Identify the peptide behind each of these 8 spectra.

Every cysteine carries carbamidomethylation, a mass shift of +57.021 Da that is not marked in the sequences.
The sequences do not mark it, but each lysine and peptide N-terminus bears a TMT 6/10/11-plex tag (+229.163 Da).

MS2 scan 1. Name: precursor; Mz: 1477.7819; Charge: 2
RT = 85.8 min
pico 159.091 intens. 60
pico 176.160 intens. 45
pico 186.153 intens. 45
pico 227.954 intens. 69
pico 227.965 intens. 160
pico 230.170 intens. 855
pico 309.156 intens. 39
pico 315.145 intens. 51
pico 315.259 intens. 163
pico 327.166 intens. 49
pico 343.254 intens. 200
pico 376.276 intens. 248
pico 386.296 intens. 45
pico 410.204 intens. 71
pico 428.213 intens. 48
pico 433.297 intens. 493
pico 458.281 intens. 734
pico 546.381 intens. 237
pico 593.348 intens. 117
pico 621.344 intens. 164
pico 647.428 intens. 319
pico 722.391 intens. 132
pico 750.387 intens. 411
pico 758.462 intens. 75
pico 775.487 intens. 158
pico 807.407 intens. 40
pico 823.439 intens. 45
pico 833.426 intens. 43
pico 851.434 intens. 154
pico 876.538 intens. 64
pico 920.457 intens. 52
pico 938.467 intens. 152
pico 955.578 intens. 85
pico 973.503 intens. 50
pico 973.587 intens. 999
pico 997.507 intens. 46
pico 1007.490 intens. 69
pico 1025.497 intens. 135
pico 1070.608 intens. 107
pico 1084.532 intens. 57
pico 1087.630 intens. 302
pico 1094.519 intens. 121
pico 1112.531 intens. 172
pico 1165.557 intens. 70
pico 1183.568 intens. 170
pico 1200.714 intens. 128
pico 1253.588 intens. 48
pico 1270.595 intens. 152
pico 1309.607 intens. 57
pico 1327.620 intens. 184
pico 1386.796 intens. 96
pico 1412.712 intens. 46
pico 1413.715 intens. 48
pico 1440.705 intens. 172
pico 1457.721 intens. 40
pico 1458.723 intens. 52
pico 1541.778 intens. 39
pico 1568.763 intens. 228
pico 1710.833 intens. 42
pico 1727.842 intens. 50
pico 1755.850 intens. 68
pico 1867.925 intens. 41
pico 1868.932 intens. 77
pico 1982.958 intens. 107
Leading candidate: IDYETSSSASGLQWLNPTQTLGK [99%]
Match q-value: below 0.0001
Annotation: imm. W (159.091), whole tag (230.170), PTQ-H2O internal (309.156), QW internal (315.145), a1 (315.259), PTQ internal (327.166), b1 (343.254), y1 (376.276), PTQT internal (428.213), y2 (433.297), b2 (458.281), y3 (546.381), a3 (593.348), b3 (621.344), y4 (647.428), a4 (722.391), b4 (750.387), y5-NH3 (758.462), y5 (775.487), a5 (823.439), b5-H2O (833.426), b5 (851.434), y6 (876.538), b6-H2O (920.457), b6 (938.467), y7-H2O (955.578), y7 (973.587), a7 (997.507), b7-H2O (1007.490), b7 (1025.497), y8-NH3 (1070.608), a8 (1084.532), y8 (1087.630), b8-H2O (1094.519), b8 (1112.531), b9-H2O (1165.557), b9 (1183.568), y9 (1200.714), b10 (1270.595), b11-H2O (1309.607), b11 (1327.620), y10 (1386.796), a12 (1412.712), a12 M+1 (1413.715), b12 (1440.705), b13 (1568.763), b15 (1867.925), b15 M+1 (1868.932)

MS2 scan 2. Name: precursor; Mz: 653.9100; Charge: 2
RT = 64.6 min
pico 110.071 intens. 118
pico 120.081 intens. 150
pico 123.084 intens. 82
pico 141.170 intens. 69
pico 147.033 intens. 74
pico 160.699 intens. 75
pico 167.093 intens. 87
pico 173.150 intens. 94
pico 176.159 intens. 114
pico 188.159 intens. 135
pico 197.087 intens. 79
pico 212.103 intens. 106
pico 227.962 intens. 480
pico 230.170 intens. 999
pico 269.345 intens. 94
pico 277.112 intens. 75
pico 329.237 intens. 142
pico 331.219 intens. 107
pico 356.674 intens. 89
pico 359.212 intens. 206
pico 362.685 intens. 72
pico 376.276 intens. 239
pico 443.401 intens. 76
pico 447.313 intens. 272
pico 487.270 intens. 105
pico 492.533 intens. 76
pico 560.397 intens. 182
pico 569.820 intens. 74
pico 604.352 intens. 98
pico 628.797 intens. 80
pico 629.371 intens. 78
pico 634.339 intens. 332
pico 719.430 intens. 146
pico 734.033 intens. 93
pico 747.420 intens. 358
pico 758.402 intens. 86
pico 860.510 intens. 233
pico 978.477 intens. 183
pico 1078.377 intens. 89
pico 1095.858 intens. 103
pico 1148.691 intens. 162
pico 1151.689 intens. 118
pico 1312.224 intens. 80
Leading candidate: EQFLIAK [99%]
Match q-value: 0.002
Annotation: imm. F (120.081), whole tag (230.170), a1 (331.219), b1 (359.212), y1 (376.276), y2 (447.313), b2 (487.270), y3 (560.397), b3 (634.339), a4 (719.430), b4 (747.420), b5 (860.510)

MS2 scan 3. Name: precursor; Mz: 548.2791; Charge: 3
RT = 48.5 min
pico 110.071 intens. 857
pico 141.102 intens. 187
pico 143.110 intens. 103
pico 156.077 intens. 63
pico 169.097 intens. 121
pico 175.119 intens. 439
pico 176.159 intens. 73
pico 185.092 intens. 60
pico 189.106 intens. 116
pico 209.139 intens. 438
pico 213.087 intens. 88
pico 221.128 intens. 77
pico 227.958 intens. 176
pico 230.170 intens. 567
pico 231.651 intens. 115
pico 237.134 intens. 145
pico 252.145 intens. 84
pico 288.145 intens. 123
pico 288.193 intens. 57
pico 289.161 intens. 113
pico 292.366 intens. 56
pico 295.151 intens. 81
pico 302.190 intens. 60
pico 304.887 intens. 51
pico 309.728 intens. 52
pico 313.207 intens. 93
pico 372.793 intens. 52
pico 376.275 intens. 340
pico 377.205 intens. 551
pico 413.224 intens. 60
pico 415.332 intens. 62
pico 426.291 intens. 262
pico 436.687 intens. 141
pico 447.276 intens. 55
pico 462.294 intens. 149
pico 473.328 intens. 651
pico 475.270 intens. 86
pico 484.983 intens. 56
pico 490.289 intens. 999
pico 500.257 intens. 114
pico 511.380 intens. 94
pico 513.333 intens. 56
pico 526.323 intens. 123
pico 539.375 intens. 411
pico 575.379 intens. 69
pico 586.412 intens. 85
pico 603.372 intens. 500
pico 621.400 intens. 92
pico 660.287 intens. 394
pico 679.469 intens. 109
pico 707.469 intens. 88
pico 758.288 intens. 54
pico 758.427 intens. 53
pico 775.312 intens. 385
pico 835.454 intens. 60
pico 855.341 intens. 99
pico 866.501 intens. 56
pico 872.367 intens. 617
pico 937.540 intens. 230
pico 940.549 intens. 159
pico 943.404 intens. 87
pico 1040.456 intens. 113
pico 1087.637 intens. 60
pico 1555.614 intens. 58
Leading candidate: M[Oxidation]LLPAPDCSTHR [99%]
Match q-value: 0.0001
Annotation: imm. H (110.071), PA-CO internal (141.102), PA internal (169.097), y1 (175.119), PD-CO internal (185.092), PD internal (213.087), whole tag (230.170), y2-NH3 (295.151), b1 (377.205), y3 (413.224), b2-CH4SO (426.291), y7²⁺ (436.687), a2 (462.294), b2 (490.289), y4 (500.257), b3-CH4SO (539.375), a3 (575.379), b3 (603.372), y5 (660.287), b5-CH4SO (707.469), y6-NH3 (758.288), y6 (775.312), y7-NH3 (855.341), y7 (872.367), y8 (943.404), y9 (1040.456)

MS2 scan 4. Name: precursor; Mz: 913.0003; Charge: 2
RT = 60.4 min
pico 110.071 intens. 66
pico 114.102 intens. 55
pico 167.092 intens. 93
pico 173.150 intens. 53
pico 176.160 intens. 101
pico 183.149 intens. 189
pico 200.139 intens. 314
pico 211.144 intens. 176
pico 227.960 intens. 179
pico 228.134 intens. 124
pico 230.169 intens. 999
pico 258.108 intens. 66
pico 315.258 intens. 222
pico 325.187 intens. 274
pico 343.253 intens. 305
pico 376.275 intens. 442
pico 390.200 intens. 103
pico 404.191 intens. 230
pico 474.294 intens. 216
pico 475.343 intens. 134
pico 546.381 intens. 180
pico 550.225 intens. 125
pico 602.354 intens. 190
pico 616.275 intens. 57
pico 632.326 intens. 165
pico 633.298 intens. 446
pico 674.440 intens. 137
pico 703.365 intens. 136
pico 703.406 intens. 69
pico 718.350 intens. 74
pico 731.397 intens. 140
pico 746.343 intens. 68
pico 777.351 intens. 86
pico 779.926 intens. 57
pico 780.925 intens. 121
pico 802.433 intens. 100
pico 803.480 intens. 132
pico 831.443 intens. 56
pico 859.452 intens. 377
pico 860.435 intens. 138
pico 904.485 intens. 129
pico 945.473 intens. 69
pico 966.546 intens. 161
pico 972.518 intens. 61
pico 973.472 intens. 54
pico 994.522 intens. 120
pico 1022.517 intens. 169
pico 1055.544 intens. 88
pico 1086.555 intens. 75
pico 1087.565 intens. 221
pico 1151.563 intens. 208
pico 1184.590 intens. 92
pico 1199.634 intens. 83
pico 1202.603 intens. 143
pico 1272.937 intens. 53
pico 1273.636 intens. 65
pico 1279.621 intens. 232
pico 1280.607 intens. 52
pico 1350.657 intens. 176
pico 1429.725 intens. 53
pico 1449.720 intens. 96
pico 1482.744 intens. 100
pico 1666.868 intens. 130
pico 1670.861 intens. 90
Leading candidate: LMQEQYEQAVK [99%]
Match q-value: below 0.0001
Annotation: whole tag (230.169), a1 (315.258), b1 (343.253), y1 (376.275), b2 (474.294), y2 (475.343), y3 (546.381), b3 (602.354), y4 (674.440), b4 (731.397), y5 (803.480), b5 (859.452), precursor-NH3²⁺ (904.485), y6 (966.546), a6 (994.522), b6 (1022.517), b7 (1151.563), b8 (1279.621), b9 (1350.657), b10 (1449.720), y10 (1482.744)

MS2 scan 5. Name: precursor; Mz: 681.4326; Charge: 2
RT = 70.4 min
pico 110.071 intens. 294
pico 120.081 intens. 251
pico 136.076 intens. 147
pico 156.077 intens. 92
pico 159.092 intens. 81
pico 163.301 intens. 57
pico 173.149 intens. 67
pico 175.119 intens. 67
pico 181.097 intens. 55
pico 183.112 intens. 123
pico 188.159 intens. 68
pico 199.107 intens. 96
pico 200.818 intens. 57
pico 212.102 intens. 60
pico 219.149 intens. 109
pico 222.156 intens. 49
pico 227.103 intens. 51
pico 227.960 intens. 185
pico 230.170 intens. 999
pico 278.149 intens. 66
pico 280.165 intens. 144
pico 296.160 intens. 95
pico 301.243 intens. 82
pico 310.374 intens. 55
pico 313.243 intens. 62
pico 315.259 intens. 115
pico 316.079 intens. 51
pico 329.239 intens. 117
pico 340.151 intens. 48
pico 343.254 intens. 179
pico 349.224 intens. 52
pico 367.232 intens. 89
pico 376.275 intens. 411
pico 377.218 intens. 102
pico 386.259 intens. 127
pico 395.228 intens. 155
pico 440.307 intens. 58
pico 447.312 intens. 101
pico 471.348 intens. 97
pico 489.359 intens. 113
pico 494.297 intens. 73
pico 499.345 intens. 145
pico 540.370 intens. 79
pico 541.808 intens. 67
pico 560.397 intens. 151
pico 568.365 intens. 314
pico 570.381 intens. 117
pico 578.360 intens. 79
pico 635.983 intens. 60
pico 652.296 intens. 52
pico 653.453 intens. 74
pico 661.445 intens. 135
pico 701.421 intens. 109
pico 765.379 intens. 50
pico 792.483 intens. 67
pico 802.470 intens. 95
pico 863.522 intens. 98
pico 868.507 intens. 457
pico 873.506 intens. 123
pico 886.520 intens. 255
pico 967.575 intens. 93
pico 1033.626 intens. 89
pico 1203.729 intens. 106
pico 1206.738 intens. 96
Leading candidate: VGIAMTAIK [99%]
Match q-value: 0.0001
Annotation: whole tag (230.170), a1 (301.243), b1 (329.239), y1 (376.275), b2 (386.259), a3 (471.348), y2 (489.359), b3 (499.345), y3 (560.397), b4 (570.381), y4 (661.445), b5 (701.421), y5 (792.483), b6 (802.470), y6 (863.522), b7 (873.506), y8 (1033.626)

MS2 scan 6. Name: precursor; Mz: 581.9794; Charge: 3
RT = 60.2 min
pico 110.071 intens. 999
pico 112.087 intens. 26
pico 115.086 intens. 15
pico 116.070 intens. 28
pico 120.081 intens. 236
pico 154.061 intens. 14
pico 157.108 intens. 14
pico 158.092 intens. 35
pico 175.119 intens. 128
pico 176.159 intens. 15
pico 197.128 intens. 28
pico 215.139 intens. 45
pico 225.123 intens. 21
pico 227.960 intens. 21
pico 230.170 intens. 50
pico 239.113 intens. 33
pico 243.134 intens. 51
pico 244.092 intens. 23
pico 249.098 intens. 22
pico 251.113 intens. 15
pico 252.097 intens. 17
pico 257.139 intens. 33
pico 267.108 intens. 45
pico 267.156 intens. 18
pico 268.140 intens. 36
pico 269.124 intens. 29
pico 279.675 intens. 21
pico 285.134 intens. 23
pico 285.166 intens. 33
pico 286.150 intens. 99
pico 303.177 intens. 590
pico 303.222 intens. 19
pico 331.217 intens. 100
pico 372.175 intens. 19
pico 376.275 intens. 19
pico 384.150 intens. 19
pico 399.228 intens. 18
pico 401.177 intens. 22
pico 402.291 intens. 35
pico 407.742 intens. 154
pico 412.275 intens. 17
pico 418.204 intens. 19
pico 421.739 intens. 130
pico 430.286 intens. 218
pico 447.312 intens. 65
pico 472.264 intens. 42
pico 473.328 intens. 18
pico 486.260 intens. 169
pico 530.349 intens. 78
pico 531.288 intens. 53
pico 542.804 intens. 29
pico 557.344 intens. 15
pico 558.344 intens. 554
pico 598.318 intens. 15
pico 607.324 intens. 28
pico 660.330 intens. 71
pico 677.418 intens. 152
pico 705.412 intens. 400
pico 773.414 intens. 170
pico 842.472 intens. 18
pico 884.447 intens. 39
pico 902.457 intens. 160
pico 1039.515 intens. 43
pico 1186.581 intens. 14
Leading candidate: TVQFHELELDQR [99%]
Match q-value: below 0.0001
Annotation: imm. H (110.071), imm. R-NH3 (112.087), imm. F (120.081), y1-H2O (157.108), y1-NH3 (158.092), y1 (175.119), EL-CO internal (215.139), EL-H2O internal (225.123), whole tag (230.170), HE-CO internal (239.113), EL internal (243.134), DQ internal (244.092), HE-H2O internal (249.098), y4-H2O²⁺ (257.139), HE internal (267.108), FH internal (285.134), y2-H2O (285.166), y2-NH3 (286.150), y2 (303.177), a1 (303.222), b1 (331.217), ELE internal (372.175), y3-NH3 (401.177), a2 (402.291), b2-H2O (412.275), y3 (418.204), b5²⁺ (421.739), b2 (430.286), b6²⁺ (486.260), a3 (530.349), y4 (531.288), b7²⁺ (542.804), b3 (558.344), b8-H2O²⁺ (598.318), b8²⁺ (607.324), y5 (660.330), a4 (677.418), b4 (705.412), y6 (773.414), b5 (842.472), y7-H2O (884.447), y7 (902.457), y8 (1039.515), y9 (1186.581)

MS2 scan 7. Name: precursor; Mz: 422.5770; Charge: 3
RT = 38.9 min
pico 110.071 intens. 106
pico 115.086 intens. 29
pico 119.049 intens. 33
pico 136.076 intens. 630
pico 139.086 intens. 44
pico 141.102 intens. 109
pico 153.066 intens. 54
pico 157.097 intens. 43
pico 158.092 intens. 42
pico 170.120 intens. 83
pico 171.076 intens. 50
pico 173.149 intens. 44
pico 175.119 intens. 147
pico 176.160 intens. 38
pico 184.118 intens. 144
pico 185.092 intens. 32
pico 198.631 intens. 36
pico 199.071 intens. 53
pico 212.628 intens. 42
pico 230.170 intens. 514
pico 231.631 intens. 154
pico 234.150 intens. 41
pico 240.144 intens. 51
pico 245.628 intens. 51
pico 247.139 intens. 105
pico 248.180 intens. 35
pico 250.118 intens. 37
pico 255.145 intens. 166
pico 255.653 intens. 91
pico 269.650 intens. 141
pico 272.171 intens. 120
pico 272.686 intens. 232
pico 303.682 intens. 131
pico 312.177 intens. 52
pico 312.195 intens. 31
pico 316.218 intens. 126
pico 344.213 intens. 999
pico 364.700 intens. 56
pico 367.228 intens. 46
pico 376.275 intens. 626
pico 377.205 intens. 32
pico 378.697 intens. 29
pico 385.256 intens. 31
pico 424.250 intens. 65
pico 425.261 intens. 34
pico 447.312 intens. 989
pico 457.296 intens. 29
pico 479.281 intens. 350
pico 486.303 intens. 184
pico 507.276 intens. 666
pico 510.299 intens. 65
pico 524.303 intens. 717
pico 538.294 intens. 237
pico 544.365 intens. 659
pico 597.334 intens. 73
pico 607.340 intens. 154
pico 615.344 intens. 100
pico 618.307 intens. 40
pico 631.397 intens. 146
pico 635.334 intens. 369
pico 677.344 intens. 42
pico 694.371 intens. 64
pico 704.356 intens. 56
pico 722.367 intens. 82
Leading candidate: HGNIETLPR [99%]
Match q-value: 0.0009
Annotation: imm. H (110.071), y1-NH3 (158.092), y1 (175.119), b1²⁺ (184.118), b2²⁺ (212.628), whole tag (230.170), y2-NH3 (255.145), b3²⁺ (269.650), y2 (272.171), b1 (367.228), y3 (385.256), b2 (424.250), y4 (486.303), a3 (510.299), b3 (538.294), y5-H2O (597.334), y5 (615.344)

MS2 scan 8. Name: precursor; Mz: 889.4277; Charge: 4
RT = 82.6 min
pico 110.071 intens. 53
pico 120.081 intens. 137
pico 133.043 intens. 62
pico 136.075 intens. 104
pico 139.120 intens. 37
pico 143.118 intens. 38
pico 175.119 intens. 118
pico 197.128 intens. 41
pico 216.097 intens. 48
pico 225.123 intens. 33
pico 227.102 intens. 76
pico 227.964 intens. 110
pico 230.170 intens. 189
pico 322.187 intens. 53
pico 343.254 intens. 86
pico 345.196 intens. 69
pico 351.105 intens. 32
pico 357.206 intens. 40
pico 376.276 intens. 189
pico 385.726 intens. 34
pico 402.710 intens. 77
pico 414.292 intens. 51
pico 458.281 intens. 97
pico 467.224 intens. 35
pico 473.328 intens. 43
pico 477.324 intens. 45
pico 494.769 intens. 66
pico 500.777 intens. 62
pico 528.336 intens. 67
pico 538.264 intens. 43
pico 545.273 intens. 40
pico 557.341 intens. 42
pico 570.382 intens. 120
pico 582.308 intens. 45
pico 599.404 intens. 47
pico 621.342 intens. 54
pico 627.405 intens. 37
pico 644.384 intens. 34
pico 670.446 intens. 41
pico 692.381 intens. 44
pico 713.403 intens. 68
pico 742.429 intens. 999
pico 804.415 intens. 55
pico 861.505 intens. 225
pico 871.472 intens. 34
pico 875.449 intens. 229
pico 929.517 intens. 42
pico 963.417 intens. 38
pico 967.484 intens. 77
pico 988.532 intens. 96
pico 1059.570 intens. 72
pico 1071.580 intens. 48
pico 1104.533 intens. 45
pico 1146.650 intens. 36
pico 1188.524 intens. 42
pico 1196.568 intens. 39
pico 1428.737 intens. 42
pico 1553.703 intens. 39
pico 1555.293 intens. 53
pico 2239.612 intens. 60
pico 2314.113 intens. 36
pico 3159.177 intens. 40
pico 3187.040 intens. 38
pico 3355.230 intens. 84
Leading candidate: ATELCALALQSELGDYDNQEHSAATVSEFR [90%]
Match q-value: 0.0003
Annotation: imm. H (110.071), imm. F (120.081), imm. C(cam) (133.043), imm. Y (136.075), y1 (175.119), whole tag (230.170), y2 (322.187), y4 (538.264), b4 (644.384), b5 (804.415), b6 (875.449), y17²⁺ (963.417), y9 (967.484), b7 (988.532), b8 (1059.570), y10 (1104.533)

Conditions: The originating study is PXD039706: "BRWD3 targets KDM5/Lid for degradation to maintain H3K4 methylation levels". The material is from Drosophila melanogaster. Protein digestion was performed with trypsin. MS/MS on Orbitrap Fusion, fragmentation by HCD.